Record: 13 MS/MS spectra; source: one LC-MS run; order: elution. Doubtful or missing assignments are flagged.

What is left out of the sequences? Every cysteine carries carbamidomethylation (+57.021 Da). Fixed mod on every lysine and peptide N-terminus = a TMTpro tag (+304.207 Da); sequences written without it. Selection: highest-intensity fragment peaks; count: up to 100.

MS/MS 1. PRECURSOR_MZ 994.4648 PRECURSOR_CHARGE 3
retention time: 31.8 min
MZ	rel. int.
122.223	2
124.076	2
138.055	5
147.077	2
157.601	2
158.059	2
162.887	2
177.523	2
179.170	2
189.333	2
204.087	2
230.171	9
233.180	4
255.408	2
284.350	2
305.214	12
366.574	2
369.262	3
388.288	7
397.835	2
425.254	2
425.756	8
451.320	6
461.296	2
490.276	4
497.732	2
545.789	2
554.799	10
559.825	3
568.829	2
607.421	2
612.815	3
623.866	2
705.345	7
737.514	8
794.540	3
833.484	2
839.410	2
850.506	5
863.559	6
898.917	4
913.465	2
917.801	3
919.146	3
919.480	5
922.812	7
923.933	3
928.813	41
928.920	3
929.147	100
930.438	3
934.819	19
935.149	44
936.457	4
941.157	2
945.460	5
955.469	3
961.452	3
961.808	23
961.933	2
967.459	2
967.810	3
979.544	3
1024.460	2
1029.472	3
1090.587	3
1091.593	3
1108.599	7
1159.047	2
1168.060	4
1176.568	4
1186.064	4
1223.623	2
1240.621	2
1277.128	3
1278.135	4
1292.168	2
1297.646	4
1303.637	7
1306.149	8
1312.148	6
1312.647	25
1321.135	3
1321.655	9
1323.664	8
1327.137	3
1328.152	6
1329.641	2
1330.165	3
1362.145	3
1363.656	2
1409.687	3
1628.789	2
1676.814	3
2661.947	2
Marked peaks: cleaved tag (305.214); b1++ (369.262); y5++ (425.756); y1 (451.320); y6++ (490.276); y7-H2O++ (545.789); y7++ (554.799); y2 (607.421); y10++ (705.345); b1 (737.514); b2 (794.540); y5-NH3 (833.484); y5 (850.506); b3-H3PO4 (863.559); y6 (979.544); y7-H2O (1090.587); y7-H2O M+1 (1091.593); y7 (1108.599); y8 (1223.623); y10 (1409.687)
Interpretation: KGS(ph)GS(ph)EQEGEDEEGGERK via the M+1 peak (85%)

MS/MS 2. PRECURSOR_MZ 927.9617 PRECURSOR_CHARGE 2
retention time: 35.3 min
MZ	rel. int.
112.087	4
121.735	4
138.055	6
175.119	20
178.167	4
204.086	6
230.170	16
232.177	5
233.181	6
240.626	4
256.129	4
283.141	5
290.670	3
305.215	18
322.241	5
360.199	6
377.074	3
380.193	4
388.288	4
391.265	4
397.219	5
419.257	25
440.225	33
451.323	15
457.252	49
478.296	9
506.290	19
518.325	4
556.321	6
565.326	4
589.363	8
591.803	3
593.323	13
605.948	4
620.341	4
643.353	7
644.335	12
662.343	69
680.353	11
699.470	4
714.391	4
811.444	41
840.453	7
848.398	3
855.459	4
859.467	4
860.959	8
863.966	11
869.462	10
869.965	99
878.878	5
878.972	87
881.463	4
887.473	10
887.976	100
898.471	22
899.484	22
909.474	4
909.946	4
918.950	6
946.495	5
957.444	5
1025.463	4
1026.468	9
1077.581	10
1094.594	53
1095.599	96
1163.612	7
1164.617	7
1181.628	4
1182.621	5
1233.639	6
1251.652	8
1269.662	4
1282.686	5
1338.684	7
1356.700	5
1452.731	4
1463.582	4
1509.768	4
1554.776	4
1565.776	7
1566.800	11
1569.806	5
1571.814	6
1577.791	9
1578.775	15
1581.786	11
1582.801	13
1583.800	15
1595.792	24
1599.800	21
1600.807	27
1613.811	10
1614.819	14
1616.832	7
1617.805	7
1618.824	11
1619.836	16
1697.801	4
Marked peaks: immonium R-NH3 (112.087); y1 (175.119); int. SPA (256.129); int. PGQ (283.141); cleaved tag (305.215); y3 (360.199); a1 (391.265); y8-H2O++ (397.219); b1 (419.257); y4-NH3 (440.225); y4 (457.252); a2 (478.296); b2 (506.290); y5 (556.321); a3 (565.326); b3 (593.323); y6 (643.353); b4-H3PO4 (662.343); y7 (714.391); y8 (811.444); y9 (898.471); precursor-NH3++ (918.950); b7-H2O (1025.463); b7-H2O M+1 (1026.468); y11 (1094.594); y11 M+1 (1095.599); y12-H3PO4 (1163.612); y12-H3PO4 M+1 (1164.617)
Interpretation: NSSS(ph)PVSPASVPGQR via the M+1 peak (95%)

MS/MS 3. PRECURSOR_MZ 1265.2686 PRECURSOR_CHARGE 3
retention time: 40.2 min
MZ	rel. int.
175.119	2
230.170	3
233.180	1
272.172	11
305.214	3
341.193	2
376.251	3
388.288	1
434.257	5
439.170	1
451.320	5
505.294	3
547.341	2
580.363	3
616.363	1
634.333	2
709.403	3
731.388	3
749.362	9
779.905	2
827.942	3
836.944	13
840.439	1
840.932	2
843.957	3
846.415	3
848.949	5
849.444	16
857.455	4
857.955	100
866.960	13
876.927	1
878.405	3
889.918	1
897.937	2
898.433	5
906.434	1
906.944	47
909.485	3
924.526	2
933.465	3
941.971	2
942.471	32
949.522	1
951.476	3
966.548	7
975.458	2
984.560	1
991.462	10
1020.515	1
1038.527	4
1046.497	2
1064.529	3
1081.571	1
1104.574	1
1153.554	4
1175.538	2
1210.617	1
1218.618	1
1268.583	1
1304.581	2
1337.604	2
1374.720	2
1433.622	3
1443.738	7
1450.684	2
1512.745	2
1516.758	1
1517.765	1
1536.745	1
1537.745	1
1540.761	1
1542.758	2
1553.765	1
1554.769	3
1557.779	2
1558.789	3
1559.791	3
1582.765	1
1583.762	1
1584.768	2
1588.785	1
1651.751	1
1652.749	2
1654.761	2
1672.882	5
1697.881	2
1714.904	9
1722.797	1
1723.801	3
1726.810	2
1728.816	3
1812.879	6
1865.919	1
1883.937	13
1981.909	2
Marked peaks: none made
Interpretation: none found

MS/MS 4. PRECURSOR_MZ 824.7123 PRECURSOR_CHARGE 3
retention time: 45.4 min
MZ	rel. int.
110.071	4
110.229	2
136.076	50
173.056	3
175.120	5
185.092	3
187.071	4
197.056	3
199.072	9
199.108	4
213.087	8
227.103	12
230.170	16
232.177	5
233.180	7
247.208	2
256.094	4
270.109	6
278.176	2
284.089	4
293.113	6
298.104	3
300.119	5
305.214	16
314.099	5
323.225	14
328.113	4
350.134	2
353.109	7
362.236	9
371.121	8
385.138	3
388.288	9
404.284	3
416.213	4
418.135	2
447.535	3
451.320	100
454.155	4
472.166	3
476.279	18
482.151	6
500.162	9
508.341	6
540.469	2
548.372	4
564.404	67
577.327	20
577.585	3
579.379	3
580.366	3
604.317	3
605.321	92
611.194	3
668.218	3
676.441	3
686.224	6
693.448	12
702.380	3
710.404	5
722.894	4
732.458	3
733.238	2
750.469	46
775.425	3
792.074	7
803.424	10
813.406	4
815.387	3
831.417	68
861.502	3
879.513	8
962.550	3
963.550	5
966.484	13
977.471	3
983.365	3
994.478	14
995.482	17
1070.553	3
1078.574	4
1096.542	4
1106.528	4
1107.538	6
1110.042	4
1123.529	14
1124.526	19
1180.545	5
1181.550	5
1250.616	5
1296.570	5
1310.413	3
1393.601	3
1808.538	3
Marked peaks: immonium Y (136.076); int. GD (173.056); int. EG (187.071); int. EP-CO (199.108); int. EP (227.103); int. EY (293.113); cleaved tag (305.214); int. YEG (350.134); b1 (362.236); y1 (451.320); b2 (476.279); y2 (564.404); a3 (577.327); b3 (605.321); y3 (693.448); b4 (702.380); y4-H2O (732.458); y4 (750.469); a5 (803.424); b5-H2O (813.406); b5 (831.417); y5-H2O (861.502); y5 (879.513); y6-H3PO4 (962.550); y6-H3PO4 M+1 (963.550); a6 (966.484); b6 (994.478); b6 M+1 (995.482); b7 (1123.529); b7 M+1 (1124.526); b8 (1180.545); b8 M+1 (1181.550)
Interpretation: GNEPEYEGDDT(ph)EGELK via the M+2 peak (99%)

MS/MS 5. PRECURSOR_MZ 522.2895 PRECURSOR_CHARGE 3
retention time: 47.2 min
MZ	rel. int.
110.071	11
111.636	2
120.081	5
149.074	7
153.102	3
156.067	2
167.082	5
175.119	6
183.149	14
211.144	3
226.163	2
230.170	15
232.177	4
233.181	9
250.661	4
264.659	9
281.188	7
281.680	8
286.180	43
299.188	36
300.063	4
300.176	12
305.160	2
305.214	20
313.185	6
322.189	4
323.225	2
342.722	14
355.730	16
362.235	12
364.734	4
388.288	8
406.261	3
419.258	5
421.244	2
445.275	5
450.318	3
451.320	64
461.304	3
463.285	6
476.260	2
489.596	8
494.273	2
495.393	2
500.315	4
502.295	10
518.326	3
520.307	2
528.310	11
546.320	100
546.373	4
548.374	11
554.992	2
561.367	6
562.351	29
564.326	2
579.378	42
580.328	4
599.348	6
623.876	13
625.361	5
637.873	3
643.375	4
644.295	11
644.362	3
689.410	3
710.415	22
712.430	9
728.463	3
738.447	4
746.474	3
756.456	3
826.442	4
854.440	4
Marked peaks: int. PL-CO (183.149); int. PL (211.144); y1++ (226.163); y2-NH3++ (281.680); cleaved tag (305.214); b1 (362.235); b2-H2O (445.275); y1 (451.320); b2 (463.285); y6-H3PO4++ (502.295); b3-H3PO4 (546.320); y2-H2O (561.367); y2-NH3 (562.351); y2 (579.378); b4-H3PO4 (643.375); b3 (644.295); y3 (710.415); b5-H3PO4 (756.456); a5 (826.442); b5 (854.440)
Interpretation: GTT(ph)PLMQK via the M+1 peak (95%)

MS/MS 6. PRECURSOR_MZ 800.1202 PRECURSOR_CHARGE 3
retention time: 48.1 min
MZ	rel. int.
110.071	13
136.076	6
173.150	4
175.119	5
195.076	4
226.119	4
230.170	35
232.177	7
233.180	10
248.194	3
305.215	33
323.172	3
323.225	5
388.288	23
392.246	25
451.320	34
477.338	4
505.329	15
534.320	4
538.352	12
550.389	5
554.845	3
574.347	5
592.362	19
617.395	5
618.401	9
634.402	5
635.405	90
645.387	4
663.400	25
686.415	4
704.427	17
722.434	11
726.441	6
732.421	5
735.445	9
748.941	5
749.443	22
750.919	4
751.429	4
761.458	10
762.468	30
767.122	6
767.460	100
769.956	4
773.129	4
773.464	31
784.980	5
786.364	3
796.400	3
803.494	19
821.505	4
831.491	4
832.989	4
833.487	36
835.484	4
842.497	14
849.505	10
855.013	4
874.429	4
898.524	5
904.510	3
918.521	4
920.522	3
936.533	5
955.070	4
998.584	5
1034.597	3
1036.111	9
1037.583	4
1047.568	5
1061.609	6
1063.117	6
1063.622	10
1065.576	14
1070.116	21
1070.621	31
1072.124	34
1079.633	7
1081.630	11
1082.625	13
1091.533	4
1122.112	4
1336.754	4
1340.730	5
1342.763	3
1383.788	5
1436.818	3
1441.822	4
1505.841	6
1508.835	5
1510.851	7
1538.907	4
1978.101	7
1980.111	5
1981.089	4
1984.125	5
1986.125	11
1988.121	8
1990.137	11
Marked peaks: cleaved tag (305.215); b1 (392.246); y1 (451.320); a2 (477.338); b2 (505.329); y2 (538.352); b3-H2O (574.347); b3 (592.362); y3-H2O (617.395); y6-H3PO4++ (618.401); y3 (635.405); b4-H2O (645.387); b4 (663.400); y4-H3PO4 (704.427); y8-H3PO4++ (726.441); b9++ (749.443); b5 (762.468); precursor-H3PO4+++ (767.460); y9-H3PO4++ (769.956); y5-H3PO4 (803.494); a6 (821.505); b6-H2O (831.491); b11-H3PO4++ (833.487); b6 (849.505); y11-H3PO4++ (855.013); y12-H3PO4++ (898.524); b7-H2O (918.521); b7 (936.533); y13-H3PO4++ (955.070); a8 (1037.583); b8-H2O (1047.568); b8 (1065.576); y9-H3PO4 (1538.907)
Interpretation: SISAVSSEKVS(ph)PSK (99%)

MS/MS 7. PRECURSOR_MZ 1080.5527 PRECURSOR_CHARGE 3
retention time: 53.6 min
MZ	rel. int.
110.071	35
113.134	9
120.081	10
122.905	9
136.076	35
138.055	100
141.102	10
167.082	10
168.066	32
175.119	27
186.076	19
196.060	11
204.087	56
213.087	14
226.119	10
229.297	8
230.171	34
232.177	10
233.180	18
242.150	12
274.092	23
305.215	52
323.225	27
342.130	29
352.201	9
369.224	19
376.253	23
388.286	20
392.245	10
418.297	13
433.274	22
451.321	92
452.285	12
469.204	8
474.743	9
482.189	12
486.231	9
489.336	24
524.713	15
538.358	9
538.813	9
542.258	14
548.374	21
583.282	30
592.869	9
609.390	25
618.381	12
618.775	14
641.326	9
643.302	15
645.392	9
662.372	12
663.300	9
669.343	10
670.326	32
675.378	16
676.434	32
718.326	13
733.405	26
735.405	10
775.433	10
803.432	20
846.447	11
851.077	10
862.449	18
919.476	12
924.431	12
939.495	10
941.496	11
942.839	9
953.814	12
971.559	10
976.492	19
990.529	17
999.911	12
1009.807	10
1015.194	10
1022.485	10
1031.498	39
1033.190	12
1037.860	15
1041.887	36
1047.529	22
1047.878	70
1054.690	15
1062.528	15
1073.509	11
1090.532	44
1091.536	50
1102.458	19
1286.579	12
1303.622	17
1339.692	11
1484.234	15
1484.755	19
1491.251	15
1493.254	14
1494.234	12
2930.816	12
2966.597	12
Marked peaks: cleaved tag (305.215); b1 (376.253); y1 (451.321); b2 (489.336); b3 (618.381); b4 (733.405); b5 (862.449); b6 (919.476); b7 (976.492); y4 (1054.690); b8-NH3 (1073.509); b8 (1090.532); b8 M+1 (1091.536)
Interpretation: AIEDEGGNPDEIEITS(ph)EGNKK via the M+2 peak (65%); AIEDEGGNPDEIEIT(ph)SEGNKK via the M+2 peak (30%)
These differ only in where the modification sits.

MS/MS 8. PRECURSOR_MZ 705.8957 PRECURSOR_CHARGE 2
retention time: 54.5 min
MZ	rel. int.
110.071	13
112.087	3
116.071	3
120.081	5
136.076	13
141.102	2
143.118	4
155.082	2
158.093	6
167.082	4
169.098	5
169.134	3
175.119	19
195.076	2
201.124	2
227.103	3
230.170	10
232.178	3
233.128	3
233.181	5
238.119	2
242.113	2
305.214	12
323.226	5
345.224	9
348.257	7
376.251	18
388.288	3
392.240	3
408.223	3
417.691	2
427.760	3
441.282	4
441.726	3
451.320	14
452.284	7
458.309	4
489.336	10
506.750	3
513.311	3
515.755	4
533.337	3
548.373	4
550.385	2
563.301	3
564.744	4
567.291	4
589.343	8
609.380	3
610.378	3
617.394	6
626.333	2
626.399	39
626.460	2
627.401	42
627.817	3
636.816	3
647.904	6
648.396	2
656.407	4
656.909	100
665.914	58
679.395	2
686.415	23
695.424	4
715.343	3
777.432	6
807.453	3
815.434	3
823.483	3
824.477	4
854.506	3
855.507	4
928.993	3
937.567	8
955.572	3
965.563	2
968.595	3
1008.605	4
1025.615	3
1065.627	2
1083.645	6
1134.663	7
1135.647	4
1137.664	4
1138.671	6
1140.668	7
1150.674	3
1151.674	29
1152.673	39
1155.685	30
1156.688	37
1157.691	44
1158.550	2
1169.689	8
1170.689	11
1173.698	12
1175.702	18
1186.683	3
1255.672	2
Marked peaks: immonium R-NH3 (112.087); y1-NH3 (158.093); y1 (175.119); cleaved tag (305.214); y3 (345.224); a1 (348.257); b1 (376.251); y4-NH3 (441.282); y4 (458.309); b2 (489.336); b3 (617.394); y6 (626.399); y6 M+1 (627.401); precursor-H3PO4++ (656.407); precursor-H3PO4++ M+1 (656.909); b4-H3PO4 (686.415); y7-H3PO4 (695.424); y8-H3PO4 (823.483); b6-H3PO4 (854.506); b6-H3PO4 M+1 (855.507)
Interpretation: ALQS(ph)PALGLR via the M+1 peak (99%)

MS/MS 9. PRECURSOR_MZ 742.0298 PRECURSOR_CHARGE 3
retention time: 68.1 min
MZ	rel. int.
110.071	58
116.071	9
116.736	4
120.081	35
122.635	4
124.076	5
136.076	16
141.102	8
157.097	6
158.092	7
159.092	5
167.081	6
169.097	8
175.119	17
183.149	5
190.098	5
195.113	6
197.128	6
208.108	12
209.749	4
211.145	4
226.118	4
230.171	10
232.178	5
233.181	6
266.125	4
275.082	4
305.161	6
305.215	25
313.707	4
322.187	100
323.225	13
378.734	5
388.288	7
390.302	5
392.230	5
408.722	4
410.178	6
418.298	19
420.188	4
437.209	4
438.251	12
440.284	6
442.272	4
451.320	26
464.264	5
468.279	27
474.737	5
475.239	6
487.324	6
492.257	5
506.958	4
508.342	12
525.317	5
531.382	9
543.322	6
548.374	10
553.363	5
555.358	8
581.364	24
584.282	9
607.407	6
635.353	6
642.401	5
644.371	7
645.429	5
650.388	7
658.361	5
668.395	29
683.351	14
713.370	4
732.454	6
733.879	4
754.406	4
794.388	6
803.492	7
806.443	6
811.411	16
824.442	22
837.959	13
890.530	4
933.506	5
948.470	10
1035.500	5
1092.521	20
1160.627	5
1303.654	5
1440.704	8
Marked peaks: immonium H (110.071); immonium F (120.081); immonium Y (136.076); y1-NH3 (158.092); y1 (175.119); int. PL-CO (183.149); int. PL (211.145); int. HQ (266.125); y2-NH3 (305.161); cleaved tag (305.215); y2 (322.187); int. GSHQ (410.178); y3-NH3 (420.188); y3 (437.209); a1 (440.284); b1 (468.279); y7++ (474.737); y7++ M+1 (475.239); int. PLGSH (492.257); a2 (553.363); b2 (581.364); y4 (584.282); b3-H2O (650.388); b3 (668.395); y5 (683.351); y6-NH3 (794.388); y6 (811.411); b5-H3PO4 (824.442); y7 (948.470); y8 (1035.500); y9 (1092.521)
Interpretation: YISSS(ph)PLGSHQVFDFR (80%); YISS(ph)SPLGSHQVFDFR (20%)
These differ only in where the modification sits.

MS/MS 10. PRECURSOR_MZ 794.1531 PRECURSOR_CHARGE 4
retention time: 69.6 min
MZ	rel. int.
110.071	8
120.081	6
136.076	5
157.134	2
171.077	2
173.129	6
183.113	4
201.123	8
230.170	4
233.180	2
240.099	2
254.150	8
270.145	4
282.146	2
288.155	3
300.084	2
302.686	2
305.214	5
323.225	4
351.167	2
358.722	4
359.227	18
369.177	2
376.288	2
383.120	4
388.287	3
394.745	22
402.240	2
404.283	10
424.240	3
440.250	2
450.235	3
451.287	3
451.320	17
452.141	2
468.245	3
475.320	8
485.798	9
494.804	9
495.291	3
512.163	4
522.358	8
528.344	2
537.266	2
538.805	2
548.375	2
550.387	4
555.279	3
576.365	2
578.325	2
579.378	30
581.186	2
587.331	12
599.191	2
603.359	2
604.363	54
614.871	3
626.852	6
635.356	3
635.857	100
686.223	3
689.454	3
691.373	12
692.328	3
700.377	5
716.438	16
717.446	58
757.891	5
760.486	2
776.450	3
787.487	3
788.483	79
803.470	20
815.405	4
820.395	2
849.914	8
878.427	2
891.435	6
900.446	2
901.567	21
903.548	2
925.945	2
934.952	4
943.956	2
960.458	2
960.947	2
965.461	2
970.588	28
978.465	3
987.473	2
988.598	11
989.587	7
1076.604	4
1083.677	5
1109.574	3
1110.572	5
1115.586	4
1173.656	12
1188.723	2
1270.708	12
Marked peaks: immonium H (110.071); int. LS-CO (173.129); int. LS-H2O (183.113); int. LS (201.123); int. SLS-H2O (270.145); int. PPS (282.146); int. SLS (288.155); cleaved tag (305.214); y4++ (358.722); y4++ M+1 (359.227); int. PPSS (369.177); a1 (376.288); y5++ (402.240); b1 (404.283); y10+++ (424.240); y1 (451.320); int. PPSSV (468.245); b2 (475.320); y7++ (495.291); y2 (522.358); y8++ (538.805); int. PPSSVS (555.279); a3 (576.365); y9-H2O++ (578.325); y3 (579.378); y9++ (587.331); b3 (604.363); y10-H2O++ (626.852); y10++ (635.857); a4 (689.454); y11-H2O++ (691.373); y11++ (700.377); y4 (716.438); b4 (717.446); y12++ (757.891); a5 (760.486); b5 (788.483); y5 (803.470); y13++ (815.405); y14-H3PO4++ (849.914); y15-H3PO4++ (900.446); b6 (901.567); y16-H3PO4++ (943.956); b7-H2O (970.588); y17-H3PO4++ (987.473); b7 (988.598); y8 (1076.604); b8-H2O (1083.677); y9 (1173.656); b9 (1188.723); y10 (1270.708)
Interpretation: VAELALSLSSTS(ph)DDEPPSSVSHGAK via the M+1 peak (80%); VAELALSLSS(ph)TSDDEPPSSVSHGAK via the M+1 peak (10%); VAELALSLSST(ph)SDDEPPSSVSHGAK via the M+1 peak (5%)
These differ only in where the modification sits.

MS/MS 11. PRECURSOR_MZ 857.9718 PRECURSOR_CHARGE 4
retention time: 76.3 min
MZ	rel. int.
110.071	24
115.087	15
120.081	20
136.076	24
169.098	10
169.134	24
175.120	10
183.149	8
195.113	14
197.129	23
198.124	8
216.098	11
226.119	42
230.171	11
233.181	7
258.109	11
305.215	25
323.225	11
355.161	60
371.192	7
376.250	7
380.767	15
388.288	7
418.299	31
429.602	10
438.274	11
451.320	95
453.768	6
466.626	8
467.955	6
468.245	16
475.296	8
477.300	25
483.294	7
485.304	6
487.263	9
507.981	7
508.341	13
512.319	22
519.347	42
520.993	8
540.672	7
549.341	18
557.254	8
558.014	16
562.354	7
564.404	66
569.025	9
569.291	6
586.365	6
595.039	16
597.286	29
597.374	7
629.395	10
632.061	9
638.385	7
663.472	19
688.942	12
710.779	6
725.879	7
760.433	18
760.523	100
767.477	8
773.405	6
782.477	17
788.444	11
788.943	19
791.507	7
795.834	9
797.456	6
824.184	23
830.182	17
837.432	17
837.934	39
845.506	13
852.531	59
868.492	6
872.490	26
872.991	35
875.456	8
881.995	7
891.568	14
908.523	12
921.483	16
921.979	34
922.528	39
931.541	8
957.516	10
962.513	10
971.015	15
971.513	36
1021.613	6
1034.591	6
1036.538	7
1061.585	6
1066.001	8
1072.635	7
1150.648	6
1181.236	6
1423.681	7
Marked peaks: cleaved tag (305.215); int. EPQ (355.161); int. QEL (371.192); y4++ (380.767); b1 (418.299); y1 (451.320); int. PQEL (468.245); b2 (519.347); y2 (564.404); int. PQELE (597.286); y3 (663.472); y4 (760.523); b11++ (773.405); b5-H3PO4 (782.477); b12-H3PO4++ (788.444); b12-H3PO4++ M+1 (788.943); b12++ (837.432); b12++ M+1 (837.934); b14-H3PO4++ (872.490); b14-H3PO4++ M+1 (872.991); y5 (891.568); b14++ (921.483); b14++ M+1 (921.979); b15++ (971.015); b15++ M+1 (971.513); b17-H3PO4++ (1034.591)
Interpretation: LTPPS(ph)PVRSEPQPAVPQELEMPVLK via the M+1 peak (95%)

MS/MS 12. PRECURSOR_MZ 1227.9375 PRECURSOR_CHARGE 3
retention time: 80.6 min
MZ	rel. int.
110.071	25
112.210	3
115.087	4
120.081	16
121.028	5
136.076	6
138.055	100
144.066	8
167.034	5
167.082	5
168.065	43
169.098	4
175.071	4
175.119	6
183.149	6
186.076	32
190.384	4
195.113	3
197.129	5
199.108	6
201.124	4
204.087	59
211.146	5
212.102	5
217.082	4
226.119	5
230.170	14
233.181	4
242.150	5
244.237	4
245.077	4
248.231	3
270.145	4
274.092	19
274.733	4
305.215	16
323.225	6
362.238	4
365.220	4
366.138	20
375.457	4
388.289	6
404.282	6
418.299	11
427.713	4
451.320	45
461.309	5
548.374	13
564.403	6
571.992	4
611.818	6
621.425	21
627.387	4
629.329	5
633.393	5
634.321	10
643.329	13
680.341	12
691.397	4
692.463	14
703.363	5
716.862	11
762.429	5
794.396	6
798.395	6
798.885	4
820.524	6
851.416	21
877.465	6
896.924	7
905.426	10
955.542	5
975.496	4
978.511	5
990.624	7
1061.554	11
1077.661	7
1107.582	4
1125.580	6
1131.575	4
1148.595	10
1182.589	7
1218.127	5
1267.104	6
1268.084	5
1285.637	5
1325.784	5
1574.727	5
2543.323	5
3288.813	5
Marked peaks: immonium H (110.071); immonium F (120.081); immonium Y (136.076); int. GGP (212.102); int. AGL (242.150); cleaved tag (305.215); y1 (451.320); y2 (564.403); y3 (621.425); b12-H2O++ (634.321); b12++ (643.329); y4 (692.463); b13++ (716.862); b7 (794.396); b14++ (798.395); y5 (820.524); b8 (851.416); y7 (990.624); b10 (1061.554); y8 (1077.661); b11 (1148.595); b12 (1285.637); y10 (1325.784)
Interpretation: SSGGSGGGPLSHFYSGS(ph)PTSYFTSGLQAGLK via the M+2 peak (55%); SSGGSGGGPLSHFYSGSPTSY(ph)FTSGLQAGLK via the M+2 peak (15%); SSGGSGGGPLSHFYSGSPTS(ph)YFTSGLQAGLK via the M+2 peak (10%); SSGGSGGGPLSHFYS(ph)GSPTSYFTSGLQAGLK via the M+2 peak (10%)
These differ only in where the modification sits.

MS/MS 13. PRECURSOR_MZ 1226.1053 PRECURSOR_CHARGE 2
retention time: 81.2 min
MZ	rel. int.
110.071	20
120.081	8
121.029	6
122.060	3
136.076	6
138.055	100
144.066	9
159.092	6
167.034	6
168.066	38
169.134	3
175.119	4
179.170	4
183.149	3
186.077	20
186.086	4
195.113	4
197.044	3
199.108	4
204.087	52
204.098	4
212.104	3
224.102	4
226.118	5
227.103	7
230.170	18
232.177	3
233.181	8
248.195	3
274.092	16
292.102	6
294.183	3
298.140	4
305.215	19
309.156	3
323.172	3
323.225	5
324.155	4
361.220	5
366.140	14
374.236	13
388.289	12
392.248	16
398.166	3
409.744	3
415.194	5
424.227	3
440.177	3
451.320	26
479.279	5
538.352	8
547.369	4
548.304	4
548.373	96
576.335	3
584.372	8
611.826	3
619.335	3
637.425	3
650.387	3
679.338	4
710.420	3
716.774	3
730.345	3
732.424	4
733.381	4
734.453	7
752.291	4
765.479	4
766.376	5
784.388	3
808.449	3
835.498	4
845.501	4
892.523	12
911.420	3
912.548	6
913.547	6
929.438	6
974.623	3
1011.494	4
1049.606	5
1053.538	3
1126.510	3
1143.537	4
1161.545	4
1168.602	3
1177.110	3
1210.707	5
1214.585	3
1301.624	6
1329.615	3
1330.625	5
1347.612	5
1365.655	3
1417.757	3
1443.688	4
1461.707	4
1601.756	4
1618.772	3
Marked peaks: immonium F (120.081); immonium Y (136.076); immonium W (159.092); cleaved tag (305.215); b1 (392.248); y1 (451.320); b2 (479.279); b3-H3PO4 (548.304); y2 (548.373); b4-H3PO4 (679.338); y3 (734.453); b5-H3PO4 (766.376); y4 (835.498); y5 (892.523); b6-H3PO4 (929.438); b8-H3PO4 (1143.537); b10-H3PO4 (1347.612); b13-H3PO4 (1618.772)
Interpretation: SSS(ph)MSYVDGFIGTWPK via the M+1 peak (60%); SSSMS(ph)YVDGFIGTWPK via the M+1 peak (30%)
These differ only in where the modification sits.

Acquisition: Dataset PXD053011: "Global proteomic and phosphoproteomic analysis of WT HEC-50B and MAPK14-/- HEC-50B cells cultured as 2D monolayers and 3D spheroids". The sample was taken from Homo sapiens. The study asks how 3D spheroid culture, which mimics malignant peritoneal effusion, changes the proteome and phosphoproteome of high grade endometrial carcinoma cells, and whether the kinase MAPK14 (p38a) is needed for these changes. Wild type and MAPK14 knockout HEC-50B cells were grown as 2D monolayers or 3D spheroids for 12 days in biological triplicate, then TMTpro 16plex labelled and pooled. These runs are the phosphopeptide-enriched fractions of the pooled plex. Conditions of this sample: strain: HEC-50B; material: cells; time: 12 days culture; extract: phosphopeptides (Fe-NTA enrichment); mixed conditions: wild type and MAPK14 knockout, 2D monolayer and 3D spheroid; fraction: 2. Digested with trypsin. Instrument: Orbitrap Exploris 480; fragmentation: HCD.